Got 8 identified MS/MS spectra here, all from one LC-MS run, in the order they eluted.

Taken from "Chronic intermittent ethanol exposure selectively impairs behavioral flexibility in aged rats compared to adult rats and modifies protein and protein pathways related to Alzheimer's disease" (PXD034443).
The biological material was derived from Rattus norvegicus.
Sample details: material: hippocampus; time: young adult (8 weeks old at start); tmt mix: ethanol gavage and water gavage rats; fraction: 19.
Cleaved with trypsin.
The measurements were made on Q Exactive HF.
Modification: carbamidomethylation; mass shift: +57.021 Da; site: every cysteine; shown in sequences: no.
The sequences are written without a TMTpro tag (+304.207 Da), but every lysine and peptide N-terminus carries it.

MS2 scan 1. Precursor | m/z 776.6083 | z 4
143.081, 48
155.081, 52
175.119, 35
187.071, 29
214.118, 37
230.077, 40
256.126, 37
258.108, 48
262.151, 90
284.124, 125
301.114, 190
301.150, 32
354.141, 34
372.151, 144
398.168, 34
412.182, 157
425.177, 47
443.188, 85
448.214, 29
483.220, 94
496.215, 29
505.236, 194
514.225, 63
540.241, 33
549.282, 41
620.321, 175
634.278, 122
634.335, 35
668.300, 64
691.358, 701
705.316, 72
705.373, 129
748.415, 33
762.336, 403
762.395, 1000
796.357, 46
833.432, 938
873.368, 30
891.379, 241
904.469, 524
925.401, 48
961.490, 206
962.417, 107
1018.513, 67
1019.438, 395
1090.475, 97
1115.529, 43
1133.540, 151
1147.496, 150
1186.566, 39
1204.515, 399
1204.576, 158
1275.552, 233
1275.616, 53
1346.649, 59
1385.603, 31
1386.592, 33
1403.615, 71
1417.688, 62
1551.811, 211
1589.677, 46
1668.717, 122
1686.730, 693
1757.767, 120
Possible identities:
1) DEAAAAAGGDAAAAPGEQAGGAGAEGAEGGESR (very high)
Chemical formula: C117[13C]7H196N38[15N]2O53 | Calculated monoisotopic mass: 3102.4047 Da | Precursor mass error: -0.2 ppm | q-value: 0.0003
Matched peaks: 143.081 is internal AA, 155.081 is internal PG, 175.119 is y1, 187.071 is internal DA, 214.118 is internal AAA, 230.077 is internal GGD, 258.108 is internal EQ, 262.151 is y2, 284.124 is internal PGE, 301.114 is internal AGGD, 412.182 is internal PGEQ, 448.214 is y4, 483.220 is internal PGEQA, 505.236 is y5, 540.241 is internal PGEQAG, 549.282 is b2, 620.321 is b3, 634.278 is y6, 691.358 is b4, 705.316 is y7, 762.336 is y8, 762.395 is b5, 833.432 is b6, 873.368 is y9-H2O, 891.379 is y9, 904.469 is b7, 961.490 is b8, 962.417 is y10, 1018.513 is b9, 1019.438 is y11, 1090.475 is y12, 1115.529 is b10-H2O, 1133.540 is b10, 1147.496 is y13, 1186.566 is b11-H2O, 1204.515 is y14, 1204.576 is b11, 1275.552 is y15, 1275.616 is b12, 1346.649 is b13, 1385.603 is y16-H2O, 1386.592 is y16-NH3, 1403.615 is y16, 1417.688 is b14, 1589.677 is y18, 1668.717 is y19-H2O, 1686.730 is y19, 1757.767 is y20

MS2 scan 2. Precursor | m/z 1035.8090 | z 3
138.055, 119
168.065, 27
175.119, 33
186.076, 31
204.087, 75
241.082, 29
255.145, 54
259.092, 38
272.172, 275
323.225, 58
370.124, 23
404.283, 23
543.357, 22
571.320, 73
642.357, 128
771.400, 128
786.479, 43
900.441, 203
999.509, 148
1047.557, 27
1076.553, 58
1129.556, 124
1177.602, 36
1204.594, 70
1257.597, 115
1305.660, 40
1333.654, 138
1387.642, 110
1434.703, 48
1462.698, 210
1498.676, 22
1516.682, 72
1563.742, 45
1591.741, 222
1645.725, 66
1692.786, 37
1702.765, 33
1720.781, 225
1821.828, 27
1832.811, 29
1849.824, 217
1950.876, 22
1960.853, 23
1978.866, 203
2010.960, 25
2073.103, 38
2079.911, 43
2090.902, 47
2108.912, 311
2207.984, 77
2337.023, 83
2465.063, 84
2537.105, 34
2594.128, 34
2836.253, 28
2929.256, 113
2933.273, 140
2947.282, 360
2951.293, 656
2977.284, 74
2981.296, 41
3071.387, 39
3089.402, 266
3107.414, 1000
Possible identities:
1) VRPECEEQEEEEEEVEEAGLEPR (very high)
Chemical formula: C121[13C]7H202N32[15N]2O53S | Calculated monoisotopic mass: 3104.4053 Da | Precursor mass error: -0.0 ppm | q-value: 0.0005
Matched peaks: 175.119 is y1, 255.145 is y2-NH3, 272.172 is y2, 404.283 is b1, 543.357 is b2-NH3, 571.320 is y5, 642.357 is y6, 771.400 is y7, 786.479 is b4, 900.441 is y8, 999.509 is y9, 1204.594 is b7, 1257.597 is y11, 1702.765 is b11-NH3, 1960.853 is b13-NH3

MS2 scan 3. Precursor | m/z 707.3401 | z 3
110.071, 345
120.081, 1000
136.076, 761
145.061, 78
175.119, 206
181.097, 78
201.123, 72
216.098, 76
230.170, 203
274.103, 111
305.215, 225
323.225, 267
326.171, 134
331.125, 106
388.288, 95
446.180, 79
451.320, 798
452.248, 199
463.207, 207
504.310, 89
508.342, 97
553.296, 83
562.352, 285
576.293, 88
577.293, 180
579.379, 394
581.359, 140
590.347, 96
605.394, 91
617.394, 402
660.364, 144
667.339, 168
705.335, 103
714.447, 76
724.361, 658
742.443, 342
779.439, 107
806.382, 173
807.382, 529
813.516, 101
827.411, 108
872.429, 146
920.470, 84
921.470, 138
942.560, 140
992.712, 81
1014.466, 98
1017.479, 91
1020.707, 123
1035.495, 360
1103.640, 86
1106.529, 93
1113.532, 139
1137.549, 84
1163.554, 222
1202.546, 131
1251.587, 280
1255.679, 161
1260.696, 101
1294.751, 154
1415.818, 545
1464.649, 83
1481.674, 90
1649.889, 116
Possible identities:
1) M[+15.9949]TNGFSGADLTEICQR (very high)
Chemical formula: C81[13C]7H143N23[15N]2O31S2 | Calculated monoisotopic mass: 2118.9999 Da | Precursor mass error: -0.7 ppm | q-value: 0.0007
Matched peaks: 120.081 is immonium F, 175.119 is y1, 216.098 is internal SGA, 305.215 is whole tag, 331.125 is internal SGAD, 446.180 is y3-NH3, 452.248 is b1, 463.207 is y3, 553.296 is b2, 576.293 is y4, 660.364 is b4-CH4SO, 667.339 is b3, 705.335 is y5, 724.361 is b4, 806.382 is y6, 1137.549 is b9-CH4SO

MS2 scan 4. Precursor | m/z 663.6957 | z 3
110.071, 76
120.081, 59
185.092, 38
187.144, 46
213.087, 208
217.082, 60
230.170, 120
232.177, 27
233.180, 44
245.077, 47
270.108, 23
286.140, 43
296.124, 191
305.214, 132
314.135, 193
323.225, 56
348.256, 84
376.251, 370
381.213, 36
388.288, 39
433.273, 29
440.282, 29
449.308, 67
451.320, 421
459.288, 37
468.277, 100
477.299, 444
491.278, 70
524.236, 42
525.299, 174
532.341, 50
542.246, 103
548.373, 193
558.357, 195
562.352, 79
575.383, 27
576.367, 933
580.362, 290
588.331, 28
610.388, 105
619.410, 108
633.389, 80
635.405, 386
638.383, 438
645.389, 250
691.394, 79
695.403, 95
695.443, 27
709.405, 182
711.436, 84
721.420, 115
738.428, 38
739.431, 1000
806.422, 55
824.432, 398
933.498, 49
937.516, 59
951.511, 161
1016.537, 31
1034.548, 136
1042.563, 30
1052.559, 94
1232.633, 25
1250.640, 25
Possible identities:
1) YGLTPDTLDEEK (very high)
Chemical formula: C76[13C]14H143N15[15N]4O30 | Calculated monoisotopic mass: 1988.0599 Da | Precursor mass error: +2.7 ppm | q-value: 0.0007
Matched peaks: 185.092 is internal PD-CO, 213.087 is internal PD, 217.082 is internal DT, 245.077 is internal DE, 296.124 is internal TPD-H2O, 305.214 is whole tag, 314.135 is internal TPD, 440.282 is a1, 451.320 is y1, 468.277 is b1, 525.299 is b2, 542.246 is internal PDTLD, 562.352 is y2-H2O, 580.362 is y2, 610.388 is a3, 638.383 is b3, 691.394 is y3-H2O, 709.405 is y3, 711.436 is a4, 721.420 is b4-H2O, 739.431 is b4, 806.422 is y4-H2O, 824.432 is y4, 933.498 is b6-H2O, 937.516 is y5, 951.511 is b6, 1034.548 is b7-H2O, 1052.559 is b7, 1232.633 is y8-H2O, 1250.640 is y8

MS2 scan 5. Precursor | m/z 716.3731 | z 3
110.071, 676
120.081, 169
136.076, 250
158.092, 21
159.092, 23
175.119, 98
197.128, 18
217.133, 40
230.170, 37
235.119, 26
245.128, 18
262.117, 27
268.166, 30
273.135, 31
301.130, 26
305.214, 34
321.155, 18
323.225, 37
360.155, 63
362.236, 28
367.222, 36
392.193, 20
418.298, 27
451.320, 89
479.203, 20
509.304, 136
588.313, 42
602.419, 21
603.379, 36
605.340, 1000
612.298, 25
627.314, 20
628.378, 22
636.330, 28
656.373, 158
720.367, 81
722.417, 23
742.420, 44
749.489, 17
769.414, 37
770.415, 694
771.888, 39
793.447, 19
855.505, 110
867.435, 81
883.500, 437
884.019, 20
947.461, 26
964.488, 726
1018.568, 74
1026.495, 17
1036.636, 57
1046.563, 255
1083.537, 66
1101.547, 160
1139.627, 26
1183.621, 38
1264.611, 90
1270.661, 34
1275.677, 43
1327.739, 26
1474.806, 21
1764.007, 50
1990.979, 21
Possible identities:
1) GFFNIYHPFDPVAYR (very high)
Chemical formula: C99[13C]7H144N22[15N]2O24 | Calculated monoisotopic mass: 2146.0961 Da | Precursor mass error: +0.6 ppm | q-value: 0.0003
Matched peaks: 110.071 is immonium H, 120.081 is immonium F, 136.076 is immonium Y, 158.092 is y1-NH3, 175.119 is y1, 197.128 is internal PV, 217.133 is internal PF-CO, 235.119 is internal HP, 245.128 is internal PF, 262.117 is internal FN, 268.166 is internal PVA, 273.135 is internal YH-CO, 301.130 is internal YH, 305.214 is whole tag, 321.155 is y2-NH3, 360.155 is internal PFD, 362.236 is b1, 392.193 is y3-NH3, 509.304 is b2, 588.313 is y5-NH3, 605.340 is y5, 627.314 is internal PFDPVA, 628.378 is a3, 656.373 is b3, 720.367 is y6, 742.420 is a4, 770.415 is b4, 771.888 is b10++, 855.505 is a5, 867.435 is y7, 883.500 is b5, 947.461 is y8-NH3, 964.488 is y8, 1018.568 is a6, 1046.563 is b6, 1083.537 is y9-H2O, 1101.547 is y9, 1183.621 is b7, 1264.611 is y10

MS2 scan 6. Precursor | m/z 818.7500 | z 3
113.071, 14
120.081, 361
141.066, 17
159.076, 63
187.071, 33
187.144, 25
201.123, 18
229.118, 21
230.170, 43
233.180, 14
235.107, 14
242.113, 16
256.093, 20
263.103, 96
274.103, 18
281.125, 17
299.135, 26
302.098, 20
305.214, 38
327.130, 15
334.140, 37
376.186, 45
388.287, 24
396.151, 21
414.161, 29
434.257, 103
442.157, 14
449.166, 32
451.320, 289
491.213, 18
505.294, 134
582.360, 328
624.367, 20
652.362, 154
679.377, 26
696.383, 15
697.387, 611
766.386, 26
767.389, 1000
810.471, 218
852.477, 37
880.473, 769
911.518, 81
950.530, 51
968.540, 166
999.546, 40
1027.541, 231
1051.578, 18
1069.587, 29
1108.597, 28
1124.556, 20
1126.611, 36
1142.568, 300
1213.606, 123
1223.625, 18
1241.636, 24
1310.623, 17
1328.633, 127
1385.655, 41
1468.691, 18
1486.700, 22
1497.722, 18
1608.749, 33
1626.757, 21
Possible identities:
1) EAFDLFDADGTGTIDMK (very high)
Chemical formula: C96[13C]14H170N20[15N]4O36S | Calculated monoisotopic mass: 2453.2281 Da | Precursor mass error: +0.0 ppm | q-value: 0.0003
Matched peaks: 120.081 is immonium F, 141.066 is internal GT-H2O, 159.076 is internal GT, 187.071 is internal DA, 201.123 is internal DL-CO, 229.118 is internal DL, 235.107 is internal FD-CO, 256.093 is internal DGT-H2O, 263.103 is internal FD, 274.103 is internal DGT, 302.098 is internal DAD, 305.214 is whole tag, 334.140 is internal AFD, 376.186 is internal FDL, 434.257 is b1, 449.166 is internal FDAD, 451.320 is y1, 491.213 is internal DLFD, 505.294 is b2, 582.360 is y2, 624.367 is a3, 652.362 is b3, 679.377 is y3-H2O, 697.387 is y3, 767.389 is b4, 810.471 is y4, 852.477 is a5, 880.473 is b5, 911.518 is y5, 950.530 is y6-H2O, 968.540 is y6, 999.546 is a6, 1027.541 is b6, 1051.578 is y7-H2O, 1069.587 is y7, 1108.597 is y8-H2O, 1124.556 is b7-H2O, 1126.611 is y8, 1142.568 is b7, 1213.606 is b8, 1223.625 is y9-H2O, 1241.636 is y9, 1310.623 is b9-H2O, 1328.633 is b9, 1385.655 is b10, 1468.691 is b11-H2O, 1486.700 is b11, 1626.757 is b13-H2O

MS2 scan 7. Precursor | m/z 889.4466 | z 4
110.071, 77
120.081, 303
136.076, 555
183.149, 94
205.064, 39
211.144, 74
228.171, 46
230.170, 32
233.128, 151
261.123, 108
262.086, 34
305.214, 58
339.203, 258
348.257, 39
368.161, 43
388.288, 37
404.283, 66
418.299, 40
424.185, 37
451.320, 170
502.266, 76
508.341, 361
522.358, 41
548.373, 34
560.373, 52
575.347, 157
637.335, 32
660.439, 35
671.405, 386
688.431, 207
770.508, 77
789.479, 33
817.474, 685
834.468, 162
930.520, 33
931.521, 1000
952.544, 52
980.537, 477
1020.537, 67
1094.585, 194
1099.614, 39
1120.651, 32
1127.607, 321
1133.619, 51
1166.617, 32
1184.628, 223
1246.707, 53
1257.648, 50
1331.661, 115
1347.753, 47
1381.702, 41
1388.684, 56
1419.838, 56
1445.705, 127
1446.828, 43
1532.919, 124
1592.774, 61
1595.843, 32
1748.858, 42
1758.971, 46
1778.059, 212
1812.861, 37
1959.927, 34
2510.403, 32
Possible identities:
1) VGNIEYFGM[+15.9949]GGFYGFPLQYYPYYGK (very high)
Chemical formula: C161[13C]14H238N30[15N]4O43S | Calculated monoisotopic mass: 3553.7554 Da | Precursor mass error: +0.5 ppm | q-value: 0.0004
Matched peaks: 120.081 is immonium F, 136.076 is immonium Y, 183.149 is internal PL-CO, 205.064 is internal GM[+15.9949], 211.144 is internal PL, 233.128 is internal YP-CO, 261.123 is internal YP, 262.086 is internal GM[+15.9949]G, 305.214 is whole tag, 339.203 is internal PLQ, 368.161 is internal YFG, 404.283 is b1, 424.185 is internal YYP, 451.320 is y1, 502.266 is internal PLQY, 508.341 is y2, 575.347 is b3, 660.439 is a4, 671.405 is y3, 688.431 is b4, 789.479 is a5, 817.474 is b5, 834.468 is y4, 931.521 is y5, 952.544 is a6, 980.537 is b6, 1094.585 is y6, 1099.614 is a7, 1127.607 is b7, 1166.617 is b8-H2O, 1184.628 is b8, 1257.648 is y7, 1331.661 is b9, 1381.702 is b11-CH4SO, 1388.684 is b10, 1445.705 is b11, 1592.774 is b12, 1595.843 is y10, 1748.858 is b14-CH4SO, 1812.861 is b14, 1959.927 is b15

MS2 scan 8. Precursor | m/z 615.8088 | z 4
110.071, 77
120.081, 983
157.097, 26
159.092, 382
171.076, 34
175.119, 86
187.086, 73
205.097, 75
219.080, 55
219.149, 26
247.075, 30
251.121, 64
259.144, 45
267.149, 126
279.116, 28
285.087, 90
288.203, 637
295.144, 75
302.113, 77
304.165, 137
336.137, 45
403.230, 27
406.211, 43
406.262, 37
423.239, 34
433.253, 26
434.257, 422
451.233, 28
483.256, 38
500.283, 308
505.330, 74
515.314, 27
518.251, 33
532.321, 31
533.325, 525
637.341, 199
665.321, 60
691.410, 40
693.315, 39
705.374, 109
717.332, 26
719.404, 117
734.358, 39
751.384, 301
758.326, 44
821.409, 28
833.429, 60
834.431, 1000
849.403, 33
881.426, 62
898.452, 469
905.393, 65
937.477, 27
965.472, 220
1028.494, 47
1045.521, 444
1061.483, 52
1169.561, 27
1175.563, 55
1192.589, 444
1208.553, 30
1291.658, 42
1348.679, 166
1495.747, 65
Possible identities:
1) EVWDMFGVFFFNHPDLR (very high)
Chemical formula: C112[13C]7H163N25[15N]2O28S | Calculated monoisotopic mass: 2459.2057 Da | Precursor mass error: +0.2 ppm | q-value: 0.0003
Matched peaks: 110.071 is immonium H, 120.081 is immonium F, 157.097 is internal GV, 159.092 is immonium W, 175.119 is y1, 205.097 is internal FG, 219.080 is internal DM-CO, 247.075 is internal DM, 251.121 is internal MF-CO, 267.149 is internal FF-CO, 279.116 is internal MF, 288.203 is y2, 295.144 is internal FF, 302.113 is internal WD, 304.165 is internal FGV, 336.137 is internal MFG, 403.230 is y3, 406.262 is a1, 434.257 is b1, 451.233 is internal FGVF, 483.256 is y4-NH3, 500.283 is y4, 505.330 is a2, 515.314 is b2-H2O, 533.325 is b2, 637.341 is y5, 691.410 is a3, 719.404 is b3, 734.358 is y6-NH3, 751.384 is y6, 834.431 is b4, 881.426 is y7-NH3, 898.452 is y7, 937.477 is a5, 965.472 is b5, 1028.494 is y8-NH3, 1045.521 is y8, 1169.561 is b7, 1175.563 is y9-NH3, 1192.589 is y9, 1291.658 is y10, 1348.679 is y11, 1495.747 is y12